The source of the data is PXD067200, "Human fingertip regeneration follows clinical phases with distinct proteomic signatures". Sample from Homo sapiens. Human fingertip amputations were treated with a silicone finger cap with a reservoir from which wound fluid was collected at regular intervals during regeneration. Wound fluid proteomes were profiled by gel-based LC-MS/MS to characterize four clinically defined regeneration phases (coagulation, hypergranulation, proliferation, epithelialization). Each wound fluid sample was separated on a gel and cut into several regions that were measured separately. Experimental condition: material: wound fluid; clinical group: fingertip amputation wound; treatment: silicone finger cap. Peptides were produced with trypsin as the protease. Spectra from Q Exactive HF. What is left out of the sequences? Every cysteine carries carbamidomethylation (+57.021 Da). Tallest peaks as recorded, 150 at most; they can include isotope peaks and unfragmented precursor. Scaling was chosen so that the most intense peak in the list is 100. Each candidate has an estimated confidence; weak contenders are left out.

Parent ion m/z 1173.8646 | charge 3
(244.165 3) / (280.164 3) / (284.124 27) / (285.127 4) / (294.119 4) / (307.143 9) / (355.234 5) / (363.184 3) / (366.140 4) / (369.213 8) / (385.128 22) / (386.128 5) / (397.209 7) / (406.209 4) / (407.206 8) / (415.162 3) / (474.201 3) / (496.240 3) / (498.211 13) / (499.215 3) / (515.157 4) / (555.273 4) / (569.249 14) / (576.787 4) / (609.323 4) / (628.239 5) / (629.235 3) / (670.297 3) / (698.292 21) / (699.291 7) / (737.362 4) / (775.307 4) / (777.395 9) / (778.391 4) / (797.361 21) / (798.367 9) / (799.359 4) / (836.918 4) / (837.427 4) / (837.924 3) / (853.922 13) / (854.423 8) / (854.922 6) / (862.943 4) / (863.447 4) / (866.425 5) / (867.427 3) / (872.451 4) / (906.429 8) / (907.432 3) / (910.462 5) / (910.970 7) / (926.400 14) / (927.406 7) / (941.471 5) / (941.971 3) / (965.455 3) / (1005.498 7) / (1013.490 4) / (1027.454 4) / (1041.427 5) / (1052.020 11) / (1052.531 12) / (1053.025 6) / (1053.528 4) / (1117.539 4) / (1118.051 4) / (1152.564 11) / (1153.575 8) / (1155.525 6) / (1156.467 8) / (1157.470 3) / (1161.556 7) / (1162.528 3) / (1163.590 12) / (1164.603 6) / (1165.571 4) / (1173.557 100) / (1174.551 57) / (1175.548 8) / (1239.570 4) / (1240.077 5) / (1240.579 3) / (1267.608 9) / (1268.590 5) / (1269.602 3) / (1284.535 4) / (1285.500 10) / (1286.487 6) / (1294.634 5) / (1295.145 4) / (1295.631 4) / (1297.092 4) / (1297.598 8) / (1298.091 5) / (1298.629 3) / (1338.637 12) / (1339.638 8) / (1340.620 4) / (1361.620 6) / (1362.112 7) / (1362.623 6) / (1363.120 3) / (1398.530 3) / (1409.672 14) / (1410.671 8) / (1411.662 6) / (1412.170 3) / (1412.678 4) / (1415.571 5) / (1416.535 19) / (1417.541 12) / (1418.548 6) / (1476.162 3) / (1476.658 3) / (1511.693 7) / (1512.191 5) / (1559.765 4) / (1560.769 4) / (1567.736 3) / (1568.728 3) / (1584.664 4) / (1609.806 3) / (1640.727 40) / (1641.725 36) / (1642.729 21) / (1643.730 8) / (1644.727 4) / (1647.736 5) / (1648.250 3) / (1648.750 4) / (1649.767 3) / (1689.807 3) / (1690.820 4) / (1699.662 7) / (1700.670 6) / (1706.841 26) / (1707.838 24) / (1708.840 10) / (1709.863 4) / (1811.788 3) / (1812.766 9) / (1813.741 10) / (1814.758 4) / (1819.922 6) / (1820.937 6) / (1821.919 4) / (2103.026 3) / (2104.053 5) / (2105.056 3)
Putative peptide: not identified
Measured neutral mass: 3518.572 Da